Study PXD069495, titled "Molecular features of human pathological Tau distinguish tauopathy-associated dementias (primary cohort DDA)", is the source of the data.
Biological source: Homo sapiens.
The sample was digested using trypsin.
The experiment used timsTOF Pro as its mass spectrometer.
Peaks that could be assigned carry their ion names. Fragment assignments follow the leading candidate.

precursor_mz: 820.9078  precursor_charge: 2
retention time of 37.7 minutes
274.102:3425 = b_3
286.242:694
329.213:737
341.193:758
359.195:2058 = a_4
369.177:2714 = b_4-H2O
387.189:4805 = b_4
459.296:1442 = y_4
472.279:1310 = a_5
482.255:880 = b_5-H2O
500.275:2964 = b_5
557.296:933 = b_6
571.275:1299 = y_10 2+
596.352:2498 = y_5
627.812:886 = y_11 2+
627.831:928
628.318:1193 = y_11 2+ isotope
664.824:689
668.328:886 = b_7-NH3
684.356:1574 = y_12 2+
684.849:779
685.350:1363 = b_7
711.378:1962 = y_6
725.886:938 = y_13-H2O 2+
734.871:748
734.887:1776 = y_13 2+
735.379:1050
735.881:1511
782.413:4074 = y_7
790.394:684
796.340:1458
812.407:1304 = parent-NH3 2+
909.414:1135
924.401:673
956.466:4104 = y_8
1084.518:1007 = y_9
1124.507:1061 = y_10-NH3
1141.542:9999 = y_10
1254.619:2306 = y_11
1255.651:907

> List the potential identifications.
GDTLIGQC[Propionamide]ADHLQAK
Reliability: secure, 99%
Lower-ranked matches: n/a